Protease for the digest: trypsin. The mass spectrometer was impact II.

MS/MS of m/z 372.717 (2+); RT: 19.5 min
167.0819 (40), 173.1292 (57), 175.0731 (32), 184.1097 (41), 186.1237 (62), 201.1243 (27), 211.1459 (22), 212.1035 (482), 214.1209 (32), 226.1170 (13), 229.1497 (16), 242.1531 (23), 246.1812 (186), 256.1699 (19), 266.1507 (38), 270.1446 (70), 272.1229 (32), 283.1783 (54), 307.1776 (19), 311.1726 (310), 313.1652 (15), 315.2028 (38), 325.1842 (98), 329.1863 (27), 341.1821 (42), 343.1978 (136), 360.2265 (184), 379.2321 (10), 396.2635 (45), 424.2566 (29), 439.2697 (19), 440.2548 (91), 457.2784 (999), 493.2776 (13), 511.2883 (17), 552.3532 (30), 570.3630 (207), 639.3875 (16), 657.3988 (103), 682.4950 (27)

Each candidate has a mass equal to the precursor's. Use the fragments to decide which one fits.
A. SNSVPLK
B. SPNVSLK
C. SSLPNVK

(C)

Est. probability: 0.99
Annotation:
mz,ion
173.1292,int. SL-CO
175.0731,b2
184.1097,int. PN-CO
186.1237,int. NV-CO
201.1243,int. SL
211.1459,int. LP
212.1035,int. PN
214.1209,int. NV
246.1812,y2
270.1446,b3-H2O
311.1726,int. PNV
343.1978,y3-NH3
360.2265,y3
424.2566,int. LPNV
439.2697,y4-H2O
440.2548,y4-NH3
457.2784,y4
570.3630,y5
639.3875,y6-H2O
657.3988,y6